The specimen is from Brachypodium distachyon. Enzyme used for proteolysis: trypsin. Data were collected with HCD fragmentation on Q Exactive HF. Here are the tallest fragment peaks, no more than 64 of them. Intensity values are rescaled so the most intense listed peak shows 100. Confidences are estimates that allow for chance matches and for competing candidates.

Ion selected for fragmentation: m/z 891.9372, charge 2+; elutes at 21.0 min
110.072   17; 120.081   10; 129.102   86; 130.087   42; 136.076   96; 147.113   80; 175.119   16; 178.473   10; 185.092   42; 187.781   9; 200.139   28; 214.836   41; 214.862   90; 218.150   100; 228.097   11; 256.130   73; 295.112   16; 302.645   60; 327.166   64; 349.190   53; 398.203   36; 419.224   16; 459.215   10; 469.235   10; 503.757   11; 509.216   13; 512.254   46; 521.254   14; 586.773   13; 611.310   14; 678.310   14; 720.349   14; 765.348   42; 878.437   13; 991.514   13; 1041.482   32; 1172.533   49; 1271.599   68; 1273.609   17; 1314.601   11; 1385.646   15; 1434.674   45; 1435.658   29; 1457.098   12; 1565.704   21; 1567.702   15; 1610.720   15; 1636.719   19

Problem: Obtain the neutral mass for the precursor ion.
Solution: 1781.860 Da, from (m/z − 1.00728) × 2.

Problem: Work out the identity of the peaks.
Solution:
147.113: y1 +K
218.150: y2 +A
349.190: y3 +M
512.254: y4 +Y
1314.601: y11
1385.646: y12 +A
185.092: b2 +[Acetyl]-AA
256.130: b3 +A
327.166: b4 +A
398.203: b5 +A
469.235: b6 +A
1041.482: b11
521.254: b11^2
1172.533: b12 +M
586.773: b12^2
1271.599: b13 +V
1434.674: b14 +Y
1565.704: b15 +M
1636.719: b16 +A
129.102: y1-18
130.087: y1-17
200.139: y2-18
295.112: internal YM
136.076: Imm-Y

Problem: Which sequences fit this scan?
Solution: [Acetyl]-AAAAAAGTREEMVYMAK
How sure: 99%
Lower-ranked matches: nothing close

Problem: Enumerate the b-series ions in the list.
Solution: b2, b3, b4, b5, b6, b11, b12, b13, b14, b15 and b16.